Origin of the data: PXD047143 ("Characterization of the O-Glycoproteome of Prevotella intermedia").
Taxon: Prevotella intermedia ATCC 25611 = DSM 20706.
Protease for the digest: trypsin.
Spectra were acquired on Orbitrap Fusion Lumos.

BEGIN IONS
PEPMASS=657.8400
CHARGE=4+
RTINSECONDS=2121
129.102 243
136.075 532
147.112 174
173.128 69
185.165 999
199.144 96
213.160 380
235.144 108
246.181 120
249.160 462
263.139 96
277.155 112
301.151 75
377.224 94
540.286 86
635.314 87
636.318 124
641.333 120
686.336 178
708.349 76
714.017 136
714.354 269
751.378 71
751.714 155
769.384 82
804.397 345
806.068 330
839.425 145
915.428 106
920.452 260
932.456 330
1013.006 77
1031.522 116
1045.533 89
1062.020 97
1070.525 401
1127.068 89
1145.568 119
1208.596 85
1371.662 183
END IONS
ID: IVYLDGKPNKEPENVQYTYMVK
Assignment confidence: 99%
Other candidates: none close
Calculated monoisotopic mass: 2627.3305 Da
Precursor error: +0.1 ppm
Intensity explained: 90%
Bond coverage: 15 of 21
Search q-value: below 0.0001
Protein match: Signal peptidase I (D2S45_12490, A0A3R8I5K5)
Position in protein: 270-291
Observed mass: 2627.331 Da
Fragment annotation:
185.165 a2
136.075 Y immonium
249.160 int(YL-CO)
1070.525 y18^2+
213.160 b2
804.397 y6
932.456 y7
806.068 y20^3+
714.354 y18^3+ iso1
920.452 y15^2+
129.102 y1-H2O
1371.662 y11
686.336 y11^2+
147.112 y1
751.714 y19^3+
714.017 y18^3+
246.181 y2
641.333 y5
1145.568 y9
1031.522 y8
277.155 int(YL)
235.144 int(VY-CO)
915.428 y7-NH3
1062.020 y18-NH3^2+
263.139 int(VY)
377.224 y3
1127.068 y19^2+
540.286 y4
1208.596 y20^2+
1013.006 y17^2+
301.151 int(DGK)
751.378 b19^3+